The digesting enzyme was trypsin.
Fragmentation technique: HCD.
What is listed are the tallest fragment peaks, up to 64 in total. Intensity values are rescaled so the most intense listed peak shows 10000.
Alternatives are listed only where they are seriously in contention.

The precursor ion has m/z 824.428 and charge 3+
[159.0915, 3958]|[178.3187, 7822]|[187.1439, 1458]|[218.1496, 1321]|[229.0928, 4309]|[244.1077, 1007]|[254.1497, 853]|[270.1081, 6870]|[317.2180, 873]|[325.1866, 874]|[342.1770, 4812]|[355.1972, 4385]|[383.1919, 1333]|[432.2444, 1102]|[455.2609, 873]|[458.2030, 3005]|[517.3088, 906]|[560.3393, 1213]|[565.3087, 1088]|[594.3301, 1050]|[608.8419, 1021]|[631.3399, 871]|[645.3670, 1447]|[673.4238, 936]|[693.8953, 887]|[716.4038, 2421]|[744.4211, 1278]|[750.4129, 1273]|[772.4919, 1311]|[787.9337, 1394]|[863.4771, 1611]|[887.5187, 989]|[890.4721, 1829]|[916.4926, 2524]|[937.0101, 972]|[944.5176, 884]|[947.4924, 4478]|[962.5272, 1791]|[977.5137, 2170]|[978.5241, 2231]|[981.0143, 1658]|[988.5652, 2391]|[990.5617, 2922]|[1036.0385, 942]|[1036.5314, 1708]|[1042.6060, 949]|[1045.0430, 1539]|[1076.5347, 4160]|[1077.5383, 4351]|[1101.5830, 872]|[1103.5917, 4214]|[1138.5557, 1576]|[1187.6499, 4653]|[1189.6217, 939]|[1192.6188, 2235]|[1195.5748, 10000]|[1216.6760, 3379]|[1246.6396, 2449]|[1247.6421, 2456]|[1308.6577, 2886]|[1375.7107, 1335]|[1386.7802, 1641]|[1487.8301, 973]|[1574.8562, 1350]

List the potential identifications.
GPDIQEWASTGLLDTDVLKDVAK, probability 0.99

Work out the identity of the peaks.
* 218.1496 = y2
* 317.2180 = y3
* 432.2444 = y4
* 560.3393 = y5
* 673.4238 = y6
* 772.4919 = y7
* 887.5187 = y8
* 988.5652 = y9
* 1103.5917 = y10
* 1216.6760 = y11
* 608.8419 = y11++
* 1386.7802 = y13
* 693.8953 = y13++
* 1487.8301 = y14
* 744.4211 = y14++
* 1574.8562 = y15
* 787.9337 = y15++
* 916.4926 = y17++
* 981.0143 = y18++
* 1045.0430 = y19++
* 1101.5830 = y20++
* 270.1081 = b3
* 383.1919 = b4
* 1036.0385 = y19-H2O++
* 1036.5314 = y19-NH3++
* 355.1972 = a4
* 159.0915 = W immonium

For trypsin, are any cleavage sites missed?
Missed cleavages: 1; C-terminal to K19.

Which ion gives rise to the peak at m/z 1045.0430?
What appears at m/z 1045.0430 is y19++, namely the last 19 residues (QEWASTGLLDTDVLKDVAK), charge 2+.

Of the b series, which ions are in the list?
b3 and b4.

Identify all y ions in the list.
y2, y3, y4, y5, y6, y7, y8, y9, y10, y11, y13, y14, y15, y17, y18, y19 and y20.